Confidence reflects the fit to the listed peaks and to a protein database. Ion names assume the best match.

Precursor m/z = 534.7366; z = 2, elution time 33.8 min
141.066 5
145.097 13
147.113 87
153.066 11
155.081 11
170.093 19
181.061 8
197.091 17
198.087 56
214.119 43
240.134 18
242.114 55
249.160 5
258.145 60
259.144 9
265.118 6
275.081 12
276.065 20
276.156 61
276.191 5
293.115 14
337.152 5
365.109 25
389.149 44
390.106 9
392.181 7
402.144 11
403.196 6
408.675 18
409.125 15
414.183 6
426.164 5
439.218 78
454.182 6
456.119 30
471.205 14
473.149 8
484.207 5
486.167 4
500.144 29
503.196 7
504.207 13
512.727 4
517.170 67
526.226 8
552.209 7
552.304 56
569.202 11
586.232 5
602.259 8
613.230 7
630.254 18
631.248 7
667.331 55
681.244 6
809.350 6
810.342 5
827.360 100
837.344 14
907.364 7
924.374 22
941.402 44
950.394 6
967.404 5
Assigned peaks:
- y1, 147.11
- a2, 214.12
- b2, 242.11
- y2-H2O, 258.15
- int. YE-CO, 265.12
- int. NC[Carbamidomethyl], 275.08
- int. C[Carbamidomethyl]D, 276.07
- y2, 276.16
- int. YE, 293.12
- int. C[Carbamidomethyl]DL, 389.15
- int. NC[Carbamidomethyl]D, 390.11
- int. DLY, 392.18
- b3, 402.14
- y6(2+), 414.18
- y3, 439.22
- y7(2+), 471.21
- b4-NH3, 500.14
- b4, 517.17
- parent-NH3(2+), 526.23
- int. C[Carbamidomethyl]DLY, 552.21
- y4, 552.30
- a5, 602.26
- b5-NH3, 613.23
- b5, 630.25
- y5, 667.33
- y6-H2O, 809.35
- y6, 827.36
- y7-NH3, 924.37
- y7, 941.40
Proposed peptides: {"[Delta:H(2)C(2)]-TNC[Carbamidomethyl]DLYEK": "good"}
Modified residues: an acetaldehyde adduct on the N-terminus and carbamidomethylation on C3
Theoretical neutral mass: 1067.4594 Da
Share of listed intensity explained: 71%
Taxon: Mus musculus
Measured neutral mass: 1067.459 Da
Order taken from the database: none

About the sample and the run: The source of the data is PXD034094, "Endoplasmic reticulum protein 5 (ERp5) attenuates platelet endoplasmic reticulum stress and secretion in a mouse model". Sample from Mus musculus. Recorded for this sample: genotype: wild type; material: platelet releasate; treatment: thrombin 0.5 U/ml; time: 5 min; sex: male. The peptides result from digestion with trypsin. Fragment spectra were generated by HCD and measured on Q Exactive HF.